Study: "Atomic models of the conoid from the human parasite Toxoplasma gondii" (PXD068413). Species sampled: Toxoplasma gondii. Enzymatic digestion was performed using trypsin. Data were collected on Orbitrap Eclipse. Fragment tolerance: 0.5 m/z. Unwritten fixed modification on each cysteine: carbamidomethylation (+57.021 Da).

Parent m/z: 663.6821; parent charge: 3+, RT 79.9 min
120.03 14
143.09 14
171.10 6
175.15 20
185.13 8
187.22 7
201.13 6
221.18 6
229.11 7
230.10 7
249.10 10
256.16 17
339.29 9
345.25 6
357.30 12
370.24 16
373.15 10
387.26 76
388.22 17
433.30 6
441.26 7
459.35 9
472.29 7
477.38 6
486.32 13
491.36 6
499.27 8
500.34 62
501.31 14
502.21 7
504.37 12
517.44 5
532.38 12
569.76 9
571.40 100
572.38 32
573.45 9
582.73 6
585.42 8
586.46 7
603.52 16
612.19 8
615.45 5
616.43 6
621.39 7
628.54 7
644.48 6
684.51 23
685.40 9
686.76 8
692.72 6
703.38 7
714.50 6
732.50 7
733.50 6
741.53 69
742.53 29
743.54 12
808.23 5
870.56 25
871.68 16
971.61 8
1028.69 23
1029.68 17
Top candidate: AALTFVETQGTEGLALPDR
Confidence in the match: secure
Other contenders: none
Calculated monoisotopic mass: 1988.0215 Da
Error: +1.5 ppm
Explained intensity: 74%
Protein match: Kinesin motor domain-containing protein (TGME49_267370, S8EYX5)
Organism: Toxoplasma gondii
Measured neutral mass: 1988.024 Da
Stretches of unproven order: T8-Q9, P17-D18
Peak annotations:
571.40,y5
387.26,y3
741.53,y7
500.34,y4
572.38,y5 13C
742.53,y7 13C
870.56,y8
1028.69,y10
684.51,y6
175.15,y1
256.16,b3
1029.68,y10 13C
388.22,y3 13C
603.52,b6
370.24,y3-NH3
871.68,y8 13C
501.31,y4 13C
143.09,b2
120.03,imm. F
486.32,y9^2+ or b5-H2O
357.30,b4
504.37,b5
685.40,y6 13C
339.29,b4-H2O
585.42,b6-H2O
971.61,y9
732.50,b7
472.29,b9-H2O^2+
644.48,b13-H2O^2+
714.50,b7-H2O
477.38,y9-H2O^2+